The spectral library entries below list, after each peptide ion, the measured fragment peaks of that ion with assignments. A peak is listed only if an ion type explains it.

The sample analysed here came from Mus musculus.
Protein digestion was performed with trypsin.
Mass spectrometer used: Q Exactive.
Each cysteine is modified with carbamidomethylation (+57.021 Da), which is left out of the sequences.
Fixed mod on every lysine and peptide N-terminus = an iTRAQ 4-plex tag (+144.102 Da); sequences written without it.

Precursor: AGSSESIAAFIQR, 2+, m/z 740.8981
120.081 (24) (Imm-F)
145.108 (40) (intact tag)
175.119 (85) (y1)
188.151 (39) (a1)
216.146 (39) (b1)
286.151 (33) (y2-NH3)
290.149 (11) (internal AAF)
303.177 (16) (y2)
332.205 (21) (a3)
342.189 (28) (b3-H2O)
360.200 (26) (b3)
399.235 (13) (y3-NH3)
416.261 (14) (y3)
429.222 (19) (b4-H2O)
447.232 (16) (b4)
548.280 (16) (a5)
558.264 (13) (b5-H2O)
563.331 (16) (y4)
576.275 (38) (b5)
634.367 (22) (y5)
645.296 (34) (b6-H2O)
663.307 (62) (b6)
705.405 (54) (y6)
731.893 (18) (prec-H2O++)
758.381 (24) (b7-H2O)
776.392 (27) (b7)
818.490 (26) (y7)
847.428 (48) (b8)
905.520 (78) (y8)
918.466 (48) (b9)
1034.562 (31) (y9)
1065.535 (11) (b10)
1121.595 (45) (y10)
1208.627 (26) (y11)
1265.648 (100) (y12)
Probability correct: 99%